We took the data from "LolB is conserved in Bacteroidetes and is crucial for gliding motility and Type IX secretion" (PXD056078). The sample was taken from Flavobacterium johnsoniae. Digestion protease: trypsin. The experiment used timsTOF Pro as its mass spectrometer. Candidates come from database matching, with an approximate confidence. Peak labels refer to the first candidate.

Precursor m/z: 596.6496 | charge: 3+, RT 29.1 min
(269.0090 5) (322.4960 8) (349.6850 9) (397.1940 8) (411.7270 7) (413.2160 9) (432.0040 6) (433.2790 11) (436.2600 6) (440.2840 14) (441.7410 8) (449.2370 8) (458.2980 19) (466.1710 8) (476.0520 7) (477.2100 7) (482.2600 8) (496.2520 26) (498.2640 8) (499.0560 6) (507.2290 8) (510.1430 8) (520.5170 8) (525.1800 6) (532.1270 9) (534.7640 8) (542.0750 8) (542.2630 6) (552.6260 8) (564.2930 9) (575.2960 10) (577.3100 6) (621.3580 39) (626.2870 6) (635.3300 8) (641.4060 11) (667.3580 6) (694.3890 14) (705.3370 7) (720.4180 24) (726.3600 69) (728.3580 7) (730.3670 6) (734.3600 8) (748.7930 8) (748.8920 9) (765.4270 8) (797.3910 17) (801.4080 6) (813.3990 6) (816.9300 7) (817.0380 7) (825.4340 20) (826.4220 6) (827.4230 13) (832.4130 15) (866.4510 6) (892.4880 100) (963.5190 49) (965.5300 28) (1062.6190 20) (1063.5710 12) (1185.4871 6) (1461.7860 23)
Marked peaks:
458.2980	y(4)
621.3580	y(5)
720.4180	y(6)
892.4880	y(8)
963.5190	y(9)
482.2600	y(9)^2
496.2520	b(4)
726.3600	b(6)
825.4340	b(7)
413.2160	b(7)^2
534.7640	b(10)^2
440.2840	y(4)-H2O
577.3100	b(5)-H2O
575.2960	b(11)-H2O^2
705.3370	b(13)-H2O^2
Leading candidate: KHETVMVAGDVYPTIK
Assignment confidence: probable
Modifications: none
Chemical formula: C80H130N20O24S
Calculated monoisotopic mass: 1786.9288 Da
Explained intensity: 48%
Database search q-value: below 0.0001
Source protein: RagB/SusD domain protein (Fjoh_4950, A5FA21)
Protein positions: 334-349
Taxon: Flavobacterium johnsoniae